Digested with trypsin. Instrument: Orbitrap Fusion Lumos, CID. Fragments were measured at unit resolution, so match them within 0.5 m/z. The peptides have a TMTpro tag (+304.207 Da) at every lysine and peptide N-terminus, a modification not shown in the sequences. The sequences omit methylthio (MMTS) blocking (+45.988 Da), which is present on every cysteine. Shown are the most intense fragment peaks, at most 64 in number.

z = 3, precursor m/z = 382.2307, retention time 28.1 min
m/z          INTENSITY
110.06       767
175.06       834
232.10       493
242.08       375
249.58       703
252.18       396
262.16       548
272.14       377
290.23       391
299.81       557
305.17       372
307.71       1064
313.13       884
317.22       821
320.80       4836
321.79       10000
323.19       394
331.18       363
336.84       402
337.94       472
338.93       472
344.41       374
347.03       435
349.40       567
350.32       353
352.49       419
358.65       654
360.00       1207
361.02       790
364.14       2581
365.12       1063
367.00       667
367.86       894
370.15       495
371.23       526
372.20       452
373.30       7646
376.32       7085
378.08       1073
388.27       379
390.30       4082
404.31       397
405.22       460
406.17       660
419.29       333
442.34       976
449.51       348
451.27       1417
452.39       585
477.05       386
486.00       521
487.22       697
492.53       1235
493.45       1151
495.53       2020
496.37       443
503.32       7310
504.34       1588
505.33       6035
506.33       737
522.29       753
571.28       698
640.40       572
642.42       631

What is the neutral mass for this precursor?
(m/z − 1.00728) × 3 = 1143.670 Da.

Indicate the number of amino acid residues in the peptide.
Number of residues: 7.

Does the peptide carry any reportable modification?
None to report.

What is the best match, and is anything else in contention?
TVHLQSR - very high

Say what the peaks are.
110.06  imm H
175.06  y1
262.16  y2
320.80  y5++
321.79  b3++
376.32  precursor-H2O+++
378.08  b4++ or a1
390.30  y3
406.17  b1
442.34  b5++
503.32  y4
504.34  y4 M+1
505.33  b2
506.33  b2 M+1
640.40  y5
642.42  b3